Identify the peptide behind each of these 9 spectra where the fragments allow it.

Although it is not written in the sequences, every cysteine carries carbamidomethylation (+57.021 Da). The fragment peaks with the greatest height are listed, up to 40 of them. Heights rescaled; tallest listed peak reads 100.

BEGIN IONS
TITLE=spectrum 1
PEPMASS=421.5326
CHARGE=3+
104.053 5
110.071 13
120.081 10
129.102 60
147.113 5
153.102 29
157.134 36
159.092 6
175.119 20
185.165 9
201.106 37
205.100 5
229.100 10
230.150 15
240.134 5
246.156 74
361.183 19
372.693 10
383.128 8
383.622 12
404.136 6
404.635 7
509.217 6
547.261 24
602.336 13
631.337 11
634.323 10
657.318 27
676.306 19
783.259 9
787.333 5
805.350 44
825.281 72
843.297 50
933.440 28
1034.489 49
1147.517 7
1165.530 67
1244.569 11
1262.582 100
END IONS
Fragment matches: imm(M) = 104.05 | imm(W) = 159.09 | y(1) = 175.12 | a(2) = 201.11 | b(2) = 229.10 | int(TK) = 230.15 | y(2) = 246.16 | y(3) = 361.18 | b(8) 2+ = 509.22 | y(4) = 547.26 | y(5) = 676.31 | y(6)-H2O = 787.33 | y(6) = 805.35 | y(7) = 933.44 | y(8) = 1034.49 | y(9)-H2O = 1147.52 | y(9) = 1165.53 | parent = 1262.58
Leading candidate: PMTKEEWDAR
Reliability: high, 99%
Calculated monoisotopic mass: 1261.5761 Da | Intensity explained: 56% | Bonds covered: 9 of 9 | Residues the ladder does not order: none

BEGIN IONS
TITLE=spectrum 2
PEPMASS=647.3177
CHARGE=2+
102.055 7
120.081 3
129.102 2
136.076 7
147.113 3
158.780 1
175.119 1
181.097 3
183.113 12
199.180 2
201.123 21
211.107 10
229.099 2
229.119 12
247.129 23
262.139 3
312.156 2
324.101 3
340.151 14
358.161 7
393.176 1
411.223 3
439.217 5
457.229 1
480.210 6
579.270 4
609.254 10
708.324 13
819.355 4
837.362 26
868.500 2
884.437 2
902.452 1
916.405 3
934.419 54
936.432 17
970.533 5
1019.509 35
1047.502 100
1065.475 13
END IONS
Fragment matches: imm(Y) = 136.08 | y(2)-H2O = 229.12 | y(2) = 247.13 | b(2) = 324.10 | b(4) = 579.27 | b(8)-H2O = 916.41 | b(8) = 934.42 | y(9) = 970.53 | a(9) = 1019.51 | b(9) = 1047.50
Leading candidate: YCVRPNSGIID
Reliability: low, 60%
Could also be: none of these (low, 40%)

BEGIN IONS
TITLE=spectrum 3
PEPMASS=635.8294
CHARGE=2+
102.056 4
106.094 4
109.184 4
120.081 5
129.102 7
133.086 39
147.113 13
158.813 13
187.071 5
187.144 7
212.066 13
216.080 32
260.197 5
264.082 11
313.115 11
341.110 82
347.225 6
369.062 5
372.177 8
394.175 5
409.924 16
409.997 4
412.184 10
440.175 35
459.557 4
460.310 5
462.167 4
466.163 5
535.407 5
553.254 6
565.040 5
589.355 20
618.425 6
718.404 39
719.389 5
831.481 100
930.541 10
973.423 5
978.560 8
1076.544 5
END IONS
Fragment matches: imm(E) = 102.06 | y(1)-H2O = 129.10 | y(1) = 147.11 | int(GE) = 187.07 | b(3) = 212.07 | a(4) = 313.12 | b(4) = 341.11 | y(3) = 347.23 | int(LEE) = 372.18 | a(5) = 412.18 | b(5) = 440.18 | y(4) = 460.31 | b(6) = 553.25 | y(5) = 589.36 | y(6) = 718.40 | y(7) = 831.48 | y(8) = 930.54
Leading candidate: GD(-18.01)GEVLEEIVTK
Reliability: fairly high, 85%
Could also be: none of these (very low, 15%)
Calculated monoisotopic mass: 1269.6452 Da | Intensity explained: 65% | Bonds covered: 8 of 11 | Residues the ladder does not order: G1-G3, V10-T11

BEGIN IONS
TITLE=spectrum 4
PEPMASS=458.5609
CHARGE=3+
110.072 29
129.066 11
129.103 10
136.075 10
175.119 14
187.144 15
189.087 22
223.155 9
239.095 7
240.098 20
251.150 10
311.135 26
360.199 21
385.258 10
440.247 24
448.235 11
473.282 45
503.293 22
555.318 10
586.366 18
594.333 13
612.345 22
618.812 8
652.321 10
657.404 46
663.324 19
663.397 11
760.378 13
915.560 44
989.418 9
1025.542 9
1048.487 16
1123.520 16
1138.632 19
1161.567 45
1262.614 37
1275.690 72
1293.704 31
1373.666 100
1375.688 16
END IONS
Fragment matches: imm(H) = 110.07 | y(1) = 175.12 | a(2) = 223.16 | b(2) = 251.15 | y(3) = 385.26 | y(10) 2+ = 618.81 | b(8) = 989.42 | y(9)-H3PO4 = 1025.54 | y(9) = 1123.52 | y(10)-H3PO4 = 1138.63 | parent = 1373.67
Leading candidate: HLSRS(+79.97)NVDIPR
Reliability: very low, 20%
Could also be: HLS(+79.97)RSNVDIPR (very low, 15%); none of these (medium, 65%)
Too few site-determining ions to place the modification firmly.

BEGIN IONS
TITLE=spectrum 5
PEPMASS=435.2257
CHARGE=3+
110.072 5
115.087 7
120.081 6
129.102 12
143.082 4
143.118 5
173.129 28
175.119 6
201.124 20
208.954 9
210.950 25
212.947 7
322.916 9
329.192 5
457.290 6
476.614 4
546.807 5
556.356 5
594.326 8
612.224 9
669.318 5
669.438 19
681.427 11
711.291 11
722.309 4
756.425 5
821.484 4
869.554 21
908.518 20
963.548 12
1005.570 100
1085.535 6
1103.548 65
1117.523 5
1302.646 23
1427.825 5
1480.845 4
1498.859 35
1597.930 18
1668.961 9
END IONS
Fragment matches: a(2) = 173.13 | y(1) = 175.12 | b(2) = 201.12 | y(10)-H3PO4 2+ = 546.81 | y(5) = 681.43 | y(7)-H3PO4 = 821.48 | y(8)-H3PO4 = 908.52 | y(9)-H3PO4 = 1005.57 | y(9)-H2O = 1085.54 | y(9) = 1103.55
Leading candidate: LSPSAS(+79.97)PPRRR
Reliability: medium, 80%
Could also be: LSPS(+79.97)ASPPRRR (very low, 15%)
Too few site-determining ions to place the modification firmly.

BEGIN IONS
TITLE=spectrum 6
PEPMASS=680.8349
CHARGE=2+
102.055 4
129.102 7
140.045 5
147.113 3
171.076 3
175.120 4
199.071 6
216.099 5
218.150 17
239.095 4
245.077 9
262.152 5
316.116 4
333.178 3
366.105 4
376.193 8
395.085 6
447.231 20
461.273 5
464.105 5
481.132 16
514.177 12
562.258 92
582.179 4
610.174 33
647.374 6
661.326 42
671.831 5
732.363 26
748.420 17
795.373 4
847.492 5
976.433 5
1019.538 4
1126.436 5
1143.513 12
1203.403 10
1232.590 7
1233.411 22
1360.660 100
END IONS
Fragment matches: a(1) = 102.06 | y(1)-H2O = 129.10 | y(1) = 147.11 | y(2) = 218.15 | y(3) = 333.18 | y(4) = 461.27 | b(5) = 514.18 | y(6) = 647.37 | parent-H2O 2+ = 671.83 | y(7) = 748.42 | y(8) = 847.49 | y(10) = 1019.54 | b(11) = 1143.51 | parent = 1360.66
Leading candidate: ET(-18.01)EGDVTSVKDAK
Reliability: low, 50%
Could also be: E(-18.01)TEGDVTSVKDAK (very low, 20%); ETE(-18.01)GDVTSVKDAK (very low, 20%); none of these (very low, 10%)
Too few site-determining ions to place the modification firmly.

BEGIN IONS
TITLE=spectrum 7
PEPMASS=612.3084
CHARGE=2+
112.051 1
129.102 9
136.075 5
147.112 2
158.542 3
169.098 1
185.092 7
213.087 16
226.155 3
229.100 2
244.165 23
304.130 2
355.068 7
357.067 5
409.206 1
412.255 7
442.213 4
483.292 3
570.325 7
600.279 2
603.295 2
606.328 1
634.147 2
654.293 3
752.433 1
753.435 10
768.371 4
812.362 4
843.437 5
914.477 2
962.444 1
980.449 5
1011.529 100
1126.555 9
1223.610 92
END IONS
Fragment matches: y(1)-H2O = 129.10 | y(1) = 147.11 | y(2)-H2O = 226.16 | y(2) = 244.17 | y(4) = 412.26 | y(5) = 483.29 | y(6) = 570.33 | parent-H2O 2+ = 603.30 | b(6) = 654.29 | b(8) = 812.36 | b(10)-H2O = 962.44 | b(10) = 980.45 | parent = 1223.61
Leading candidate: M(+15.99)PD(-18.01)PSKSAPAPK
Reliability: very low, 20%
Could also be: MPD(-18.01)P(+15.99)SKSAPAPK (very low, 15%); none of these (medium, 65%)
Too few site-determining ions to place the modification firmly.

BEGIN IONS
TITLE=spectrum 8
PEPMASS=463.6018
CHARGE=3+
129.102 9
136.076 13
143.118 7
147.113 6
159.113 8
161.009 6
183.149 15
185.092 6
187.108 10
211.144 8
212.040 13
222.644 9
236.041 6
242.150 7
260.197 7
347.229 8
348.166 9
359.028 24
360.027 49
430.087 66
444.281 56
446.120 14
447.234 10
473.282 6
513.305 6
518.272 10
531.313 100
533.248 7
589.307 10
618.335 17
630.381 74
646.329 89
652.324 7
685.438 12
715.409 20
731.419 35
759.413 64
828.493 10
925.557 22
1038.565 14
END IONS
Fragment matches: y(1)-H2O = 129.10 | y(1) = 147.11 | int(VS-CO) = 159.11 | int(SP) = 185.09 | int(VS) = 187.11 | y(4) 2+ = 222.64 | int(VAA) = 242.15 | y(2) = 260.20 | y(3) = 347.23 | b(3) = 348.17 | y(4) = 444.28 | b(4) = 447.23 | y(5)-H2O = 513.31 | b(5) = 518.27 | y(5) = 531.31 | b(6) = 589.31 | a(7) = 618.34 | y(6) = 630.38 | b(7) = 646.33 | a(8) = 731.42 | b(8) = 759.41
Leading candidate: LN(-17.03)HVAAGLVSPSLK
Reliability: medium, 70%
Could also be: none of these (very low, 30%)

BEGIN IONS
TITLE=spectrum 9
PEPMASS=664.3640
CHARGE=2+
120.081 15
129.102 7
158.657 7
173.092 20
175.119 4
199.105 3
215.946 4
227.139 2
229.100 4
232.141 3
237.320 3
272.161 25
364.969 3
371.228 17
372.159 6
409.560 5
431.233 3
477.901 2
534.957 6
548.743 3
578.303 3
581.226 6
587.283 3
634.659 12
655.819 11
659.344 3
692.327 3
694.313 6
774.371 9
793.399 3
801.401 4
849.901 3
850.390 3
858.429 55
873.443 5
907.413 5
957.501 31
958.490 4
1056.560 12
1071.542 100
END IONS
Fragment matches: b(2) = 173.09 | y(1) = 175.12 | b(3) = 272.16 | b(4) = 371.23 | y(5) = 587.28 | y(7) = 801.40 | y(8) = 858.43 | y(9) = 957.50 | y(10) = 1056.56
Leading candidate: TAVVVGTITD(-18.01)DVR
Reliability: very low, 30%
Could also be: TAVVVGTITDD(-18.01)VR (very low, 30%); TAVVVGTIT(-18.01)DDVR (very low, 20%); TAVVVGT(-18.01)ITDDVR (very low, 5%)
Too few site-determining ions to place the modification firmly.

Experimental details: The sample was sourced from Homo sapiens. enzyme=trypsin. What were the spectra measured on? Q Exactive Plus. Note that fragments of known charge are reported as if singly charged.